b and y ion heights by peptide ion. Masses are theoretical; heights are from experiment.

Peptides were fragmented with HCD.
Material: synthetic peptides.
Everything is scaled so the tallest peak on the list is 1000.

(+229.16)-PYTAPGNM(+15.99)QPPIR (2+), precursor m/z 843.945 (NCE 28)
- 175.119 (190) [y1]
- 482.309 (380) [y4]
- 490.286 (360) [b2]
- 591.334 (490) [b3]
- 610.367 (80) [y5]
- 662.371 (1000) [b4]
- 816.445 (60) [b6]
- 930.488 (50) [b7]
- 1025.520 (480) [y9]
- 1077.524 (60) [b8]
- 1096.557 (120) [y10]
- 1197.604 (120) [y11]
- 1205.582 (170) [b9]

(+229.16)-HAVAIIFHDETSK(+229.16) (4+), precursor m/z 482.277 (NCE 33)
- 184.118 (120) [b1^2]
- 219.637 (220) [b2^2]
- 232.158 (20) [y2^2]
- 269.171 (170) [b3^2]
- 304.690 (200) [b4^2]
- 361.232 (80) [b5^2]
- 367.229 (640) [b1]
- 376.276 (380) [y1]
- 411.903 (40) [b9^3]
- 417.774 (30) [b6^2]
- 438.266 (1000) [b2]
- 463.308 (310) [y2]
- 473.246 (550) [y6^2]
- 491.308 (50) [b7^2]
- 537.335 (230) [b3]
- 546.780 (330) [y7^2]
- 564.355 (280) [y3]
- 603.322 (260) [y8^2]
- 608.372 (350) [b4]
- 659.864 (180) [y9^2]
- 681.872 (30) [b10^2]
- 693.398 (250) [y4]
- 695.382 (360) [y10^2]
- 721.456 (110) [b5]
- 808.425 (450) [y5]
- 834.540 (40) [b6]
- 945.484 (140) [y6]
- 981.608 (30) [b7]
- 1092.552 (60) [y7]

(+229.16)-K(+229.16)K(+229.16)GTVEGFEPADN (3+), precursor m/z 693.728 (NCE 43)
- 133.061 (560) [y1]
- 248.088 (320) [y2]
- 294.218 (20) [b1^2]
- 319.125 (90) [y3]
- 416.178 (320) [y4]
- 472.847 (80) [b2^2]
- 501.357 (80) [b3^2]
- 551.881 (310) [b4^2]
- 587.428 (530) [b1]
- 601.415 (220) [b5^2]
- 665.937 (640) [b6^2]
- 694.447 (1000) [b7^2]
- 767.982 (290) [b8^2]
- 832.503 (190) [b9^2]
- 881.029 (20) [b10^2]

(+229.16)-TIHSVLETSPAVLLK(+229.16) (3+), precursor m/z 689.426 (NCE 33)
- 291.184 (100) [b3^2]
- 334.700 (600) [b4^2]
- 376.276 (920) [y1]
- 384.234 (580) [b5^2]
- 435.305 (210) [y6^2]
- 440.776 (360) [b6^2]
- 444.302 (120) [b2]
- 489.360 (1000) [y2]
- 505.298 (680) [b7^2]
- 555.821 (200) [b8^2]
- 599.337 (140) [b9^2]
- 602.444 (870) [y3]
- 668.393 (170) [b4]
- 683.382 (300) [b11^2]
- 701.512 (330) [y4]
- 732.917 (70) [b12^2]
- 767.461 (270) [b5]
- 772.549 (210) [y5]
- 869.602 (980) [y6]
- 880.545 (170) [b6]
- 956.634 (170) [y7]
- 1009.588 (190) [b7]
- 1057.682 (120) [y8]
- 1197.668 (110) [b9]

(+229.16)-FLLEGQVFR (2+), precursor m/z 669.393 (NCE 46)
- 175.119 (890) [y1]
- 322.187 (180) [y2]
- 368.193 (40) [y6^2]
- 377.239 (860) [b1]
- 421.256 (80) [y3]
- 490.323 (1000) [b2]
- 549.314 (20) [y4]
- 603.407 (590) [b3]
- 606.336 (450) [y5]
- 732.449 (410) [b4]
- 735.378 (100) [y6]
- 789.471 (320) [b5]
- 848.462 (110) [y7]
- 917.529 (160) [b6]
- 961.547 (140) [y8]

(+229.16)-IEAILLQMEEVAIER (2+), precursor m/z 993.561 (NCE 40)
- 175.119 (630) [y1]
- 304.162 (100) [y2]
- 343.254 (420) [b1]
- 417.246 (80) [y3]
- 472.297 (960) [b2]
- 488.283 (130) [y4]
- 543.334 (1000) [b3]
- 587.351 (260) [y5]
- 656.418 (800) [b4]
- 716.394 (200) [y6]
- 769.502 (780) [b5]
- 845.436 (70) [y7]
- 882.586 (310) [b6]
- 976.477 (120) [y8]
- 1010.645 (200) [b7]
- 1104.535 (130) [y9]
- 1141.685 (50) [b8]
- 1217.620 (220) [y10]
- 1270.728 (30) [b9]
- 1330.703 (240) [y11]
- 1399.770 (30) [b10]
- 1443.788 (90) [y12]
- 1514.825 (150) [y13]
- 1643.867 (130) [y14]

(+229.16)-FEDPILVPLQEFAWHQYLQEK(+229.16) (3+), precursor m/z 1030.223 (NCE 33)
- 376.276 (267) [y1]
- 377.239 (67) [b1]
- 505.318 (133) [y2]
- 506.281 (100) [b2]
- 587.825 (267) [y7^2]
- 621.308 (1000) [b3]
- 633.377 (267) [y3]
- 680.864 (100) [y8^2]
- 716.383 (67) [y9^2]
- 718.361 (67) [b4]
- 746.461 (233) [y4]
- 789.917 (67) [y10^2]
- 831.445 (267) [b5]
- 909.524 (367) [y5]
- 944.529 (400) [b6]
- 1023.536 (267) [y14^2]
- 1026.543 (67) [b15^2]
- 1037.583 (367) [y6]
- 1043.597 (933) [b7]
- 1073.070 (33) [y15^2]
- 1090.573 (33) [b16^2]
- 1174.642 (267) [y7]
- 1234.681 (67) [y18^2]
- 1360.721 (67) [y8]
- 1431.758 (67) [y9]

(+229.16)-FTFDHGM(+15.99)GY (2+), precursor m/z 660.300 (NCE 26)
- 182.081 (10) [y1]
- 239.103 (30) [y2]
- 377.239 (40) [b1]
- 386.138 (110) [y3]
- 439.224 (190) [b5^2]
- 443.159 (120) [y4]
- 467.735 (660) [b6^2]
- 478.286 (40) [b2]
- 541.252 (1000) [b7^2]
- 569.763 (470) [b8^2]
- 580.218 (140) [y5]
- 625.355 (80) [b3]
- 695.245 (20) [y6]
- 740.382 (690) [b4]
- 877.441 (580) [b5]
- 934.462 (170) [b6]
- 943.361 (30) [y8]

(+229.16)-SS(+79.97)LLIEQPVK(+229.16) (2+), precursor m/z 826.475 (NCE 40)
- 317.202 (270) [b1]
- 376.276 (770) [y1]
- 475.344 (80) [y2]
- 484.201 (60) [b2]
- 572.397 (1000) [y3]
- 597.285 (40) [b3]
- 700.456 (130) [y4]
- 710.369 (110) [b4]
- 823.453 (50) [b5]
- 829.498 (170) [y5]
- 942.582 (130) [y6]
- 1055.666 (70) [y7]
- 1080.554 (10) [b7]
- 1168.750 (30) [y8]